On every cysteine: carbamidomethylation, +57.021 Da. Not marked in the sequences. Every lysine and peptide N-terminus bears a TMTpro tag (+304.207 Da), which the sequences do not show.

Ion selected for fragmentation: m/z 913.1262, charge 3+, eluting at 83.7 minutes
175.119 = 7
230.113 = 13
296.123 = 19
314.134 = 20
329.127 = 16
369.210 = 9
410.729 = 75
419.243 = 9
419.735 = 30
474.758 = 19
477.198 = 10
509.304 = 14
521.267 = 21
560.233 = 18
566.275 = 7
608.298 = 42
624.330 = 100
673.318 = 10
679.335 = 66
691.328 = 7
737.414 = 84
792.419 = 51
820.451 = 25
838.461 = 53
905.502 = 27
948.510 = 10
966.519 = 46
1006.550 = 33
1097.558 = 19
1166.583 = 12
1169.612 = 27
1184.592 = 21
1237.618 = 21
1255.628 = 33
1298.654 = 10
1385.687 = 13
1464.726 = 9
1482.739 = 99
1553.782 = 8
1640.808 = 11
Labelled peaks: 175.12 -> y1 +R; 521.27 -> y5; 608.30 -> y6 +S; 679.34 -> y7 +A; 792.42 -> y8 +I; 905.50 -> y9 +L; 1006.55 -> y10 +T; 1169.61 -> y11 +Y; 1298.65 -> y12 +E; 1385.69 -> y13 +S; 1482.74 -> y14 +P; 1553.78 -> y15 +A; 1640.81 -> y16 +S; 509.30 -> b2 +GF; 624.33 -> b3 +D; 737.41 -> b4 +L; 838.46 -> b5 +T; 966.52 -> b6 +Q; 1097.56 -> b7 +M; 1184.59 -> b8 +S; 1255.63 -> b9 +A; 1464.73 -> y14-H2O; 820.45 -> b5-H2O; 948.51 -> b6-H2O; 1166.58 -> b8-H2O; 1237.62 -> b9-H2O; 230.11 -> int. TQ; 296.12 -> int. PSE-H2O; 314.13 -> int. PSE; 477.20 -> int. PSEY; 691.33 -> int. PSEYTL
Peptide matches:
- GFDLTQMSAPSEYTLIASGTSTR (prob. 0.99)
Mods: only the fixed ones | Theoretical neutral mass: 2736.3601 Da | Mass error: -1.2 ppm | Bond coverage: 18 of 22 | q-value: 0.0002 | Protein: Multifunctional fusion protein (rsfS, Q6MGS6) | Measured neutral mass: 2736.357 Da

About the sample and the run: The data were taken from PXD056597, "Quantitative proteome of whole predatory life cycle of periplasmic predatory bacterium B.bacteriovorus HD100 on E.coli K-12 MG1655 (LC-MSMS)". Sample origin: Bdellovibrio bacteriovorus HD100. Sample details: strain: HD100 and K-12 MG1655; material: cell pellet; genotype: wild type; medium: Ca/HEPES buffer. Digestion was done with trypsin. Mass spectrometer: Orbitrap Fusion Lumos.